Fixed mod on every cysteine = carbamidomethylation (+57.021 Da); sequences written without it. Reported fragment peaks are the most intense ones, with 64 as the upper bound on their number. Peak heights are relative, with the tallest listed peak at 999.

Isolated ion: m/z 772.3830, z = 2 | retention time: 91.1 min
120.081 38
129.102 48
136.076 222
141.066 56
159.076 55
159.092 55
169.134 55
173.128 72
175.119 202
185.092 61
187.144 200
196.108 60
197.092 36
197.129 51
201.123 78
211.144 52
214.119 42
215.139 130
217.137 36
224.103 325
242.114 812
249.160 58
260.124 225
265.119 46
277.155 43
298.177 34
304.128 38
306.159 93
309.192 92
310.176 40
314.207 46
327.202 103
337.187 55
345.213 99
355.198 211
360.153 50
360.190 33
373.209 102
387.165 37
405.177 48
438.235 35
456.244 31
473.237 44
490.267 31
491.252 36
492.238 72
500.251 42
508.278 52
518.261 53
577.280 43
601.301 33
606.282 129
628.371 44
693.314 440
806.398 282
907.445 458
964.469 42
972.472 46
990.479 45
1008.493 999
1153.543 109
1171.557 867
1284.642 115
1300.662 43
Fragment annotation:
ion	m/z
imm Y	136.076
b(2)-H2O	141.066
b(2)	159.076
imm W	159.092
internal LS-CO	173.128
y(1)	175.119
internal TL-CO	187.144
internal TL-H2O	197.129
internal LS	201.123
internal TL	215.139
b(3)-H2O	242.114
internal LY-CO	249.160
b(3)	260.124
internal YT	265.119
internal LY	277.155
y(2)	306.159
a(4)	345.213
b(4)-H2O	355.198
b(4)	373.209
y(3)	492.238
b(5)-H2O	518.261
y(9)-H2O++	577.280
y(4)	606.282
y(5)	693.314
y(6)	806.398
y(7)	907.445
y(8)-H2O	990.479
y(8)	1008.493
y(9)-H2O	1153.543
y(9)	1171.557
y(10)	1284.642
Shortlist:
1) GTTLYTTLSNWMR [very strong, 99%]
Formula: C68H106N18O21S | Monoisotopic mass: 1542.7501 Da | Bonds covered: 11 of 12 | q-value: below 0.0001 | From protein: Threonine--tRNA ligase (thrS, Q1D6E3) | Protein positions: 275-287 | Organism: Myxococcus xanthus | Measured neutral mass: 1542.751 Da

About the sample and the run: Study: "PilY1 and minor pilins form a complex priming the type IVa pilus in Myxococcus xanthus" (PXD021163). Sample source (organism): Myxococcus xanthus DK 1622. The sample: strain: DK1622 derivative. Proteolysis: trypsin. Tandem mass spectra were obtained on Q Exactive.